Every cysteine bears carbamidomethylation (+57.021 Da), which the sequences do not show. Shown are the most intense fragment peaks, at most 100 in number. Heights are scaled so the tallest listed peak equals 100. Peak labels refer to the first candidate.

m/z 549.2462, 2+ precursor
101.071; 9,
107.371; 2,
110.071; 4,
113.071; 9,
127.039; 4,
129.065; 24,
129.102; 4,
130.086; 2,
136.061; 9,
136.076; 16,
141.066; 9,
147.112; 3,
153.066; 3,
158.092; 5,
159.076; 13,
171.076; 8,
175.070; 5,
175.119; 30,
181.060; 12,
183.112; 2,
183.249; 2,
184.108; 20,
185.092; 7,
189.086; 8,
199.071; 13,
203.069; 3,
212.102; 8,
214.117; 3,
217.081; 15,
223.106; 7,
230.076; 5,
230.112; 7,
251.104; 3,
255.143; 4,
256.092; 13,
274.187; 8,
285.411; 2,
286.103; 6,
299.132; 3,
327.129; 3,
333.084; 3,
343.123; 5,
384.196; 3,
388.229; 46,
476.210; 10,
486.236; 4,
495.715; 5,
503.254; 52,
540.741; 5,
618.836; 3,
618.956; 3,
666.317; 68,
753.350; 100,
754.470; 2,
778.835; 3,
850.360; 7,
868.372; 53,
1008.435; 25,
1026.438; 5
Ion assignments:
753.350 → y6
666.317 → y5
868.372 → y7
503.254 → y4
388.229 → y3
175.119 → y1
1008.435 → y9-H2O
129.065 → b2
136.076 → imm. Y
217.081 → int(TD)
199.071 → int(TD-H2O)
159.076 → int(GT)
476.210 → y8-H2O^2
141.066 → int(GT-H2O)
101.071 → a2
274.187 → y2
212.102 → b3-H2O
189.086 → int(TD-CO)
850.360 → y7-H2O
223.106 → int(SY-CO)
230.112 → b3
230.076 → int(DN)
1026.438 → y9
158.092 → y1-NH3
251.104 → int(SY)
214.117 → int(NV)
327.129 → b4-H2O
Candidate: AGTDSYDNVR
Certainty: 0.99
Monoisotopic mass: 1096.4785 Da
Mass error: -0.6 ppm
Backbone bonds with an ion: 9 of 9
Residues the ladder does not order: none

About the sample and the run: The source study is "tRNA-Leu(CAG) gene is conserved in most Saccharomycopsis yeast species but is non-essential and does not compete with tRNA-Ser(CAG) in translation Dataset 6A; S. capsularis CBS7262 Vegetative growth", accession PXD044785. Organism(s): Saccharomycopsis capsularis. Recorded for this sample: strain: CBS7262; material: cells; time: vegetative growth, 3 days; medium: YPD agar. Digestion enzyme: trypsin. The spectra were recorded on Q Exactive. Fragments with a clear isotope pattern were recalculated as singly charged ions.